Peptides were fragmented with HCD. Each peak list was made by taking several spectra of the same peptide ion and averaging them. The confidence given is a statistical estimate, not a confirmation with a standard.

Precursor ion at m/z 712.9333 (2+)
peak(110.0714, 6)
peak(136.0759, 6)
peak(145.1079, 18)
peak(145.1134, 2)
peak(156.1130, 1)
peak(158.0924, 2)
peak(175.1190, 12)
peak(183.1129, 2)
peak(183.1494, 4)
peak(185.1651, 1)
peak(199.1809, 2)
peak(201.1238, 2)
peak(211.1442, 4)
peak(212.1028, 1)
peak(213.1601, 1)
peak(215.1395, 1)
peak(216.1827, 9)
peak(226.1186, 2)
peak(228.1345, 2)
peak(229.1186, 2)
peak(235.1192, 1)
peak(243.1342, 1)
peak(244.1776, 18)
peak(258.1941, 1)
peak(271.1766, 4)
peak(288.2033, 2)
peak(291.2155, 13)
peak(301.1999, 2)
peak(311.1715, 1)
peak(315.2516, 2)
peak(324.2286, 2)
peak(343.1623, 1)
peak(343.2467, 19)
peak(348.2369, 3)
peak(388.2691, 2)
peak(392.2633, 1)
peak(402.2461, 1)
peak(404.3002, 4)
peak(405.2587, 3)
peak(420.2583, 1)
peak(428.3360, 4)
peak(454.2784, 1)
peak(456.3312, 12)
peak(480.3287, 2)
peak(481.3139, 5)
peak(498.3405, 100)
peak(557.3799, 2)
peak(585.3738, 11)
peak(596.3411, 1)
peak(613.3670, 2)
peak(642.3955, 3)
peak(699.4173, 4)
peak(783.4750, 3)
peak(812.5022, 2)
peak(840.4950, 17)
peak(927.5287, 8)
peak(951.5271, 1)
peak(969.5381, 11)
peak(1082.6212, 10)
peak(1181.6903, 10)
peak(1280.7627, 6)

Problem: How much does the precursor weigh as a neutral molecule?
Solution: 1423.852 Da; that is (m/z − 1.00728) times 2.

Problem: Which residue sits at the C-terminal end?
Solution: Residue: arginine (R).

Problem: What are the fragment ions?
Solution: 145.1079 [cleaved tag], 158.0924 [y1-NH3], 175.1190 [y1], 183.1494 [int PI-CO], 185.1651 [int VL-CO], 201.1238 [int ID-CO], 211.1442 [int PI], 213.1601 [int VL], 215.1395 [int LE-CO], 216.1827 [a1], 228.1345 [int GGI], 229.1186 [int ID], 243.1342 [int LE], 244.1776 [b1], 271.1766 [y2-NH3], 288.2033 [y2], 315.2516 [a2], 324.2286 [int PIL], 343.1623 [int GGID], 343.2467 [b2], 428.3360 [a3], 456.3312 [b3], 480.3287 [y4-H2O], 481.3139 [y4-NH3], 498.3405 [y4], 557.3799 [a4], 585.3738 [b4], 596.3411 [y5-NH3], 613.3670 [y5], 642.3955 [b5], 699.4173 [b6], 783.4750 [y7], 812.5022 [b7], 840.4950 [y8], 927.5287 [b8], 951.5271 [y9-H2O], 969.5381 [y9], 1082.6212 [y10], 1181.6903 [y11]

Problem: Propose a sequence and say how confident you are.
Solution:
1. [iTRAQ4plex]-VVLEGGIDPILR (near certain, 99%)

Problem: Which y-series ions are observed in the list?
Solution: y1, y2, y4, y5, y7, y8, y9, y10 and y11.

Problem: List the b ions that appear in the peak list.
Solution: b1, b2, b3, b4, b5, b6, b7 and b8.

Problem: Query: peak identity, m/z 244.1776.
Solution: The signal at m/z 244.1776 is annotated b1: the first residue (V), charge 1+.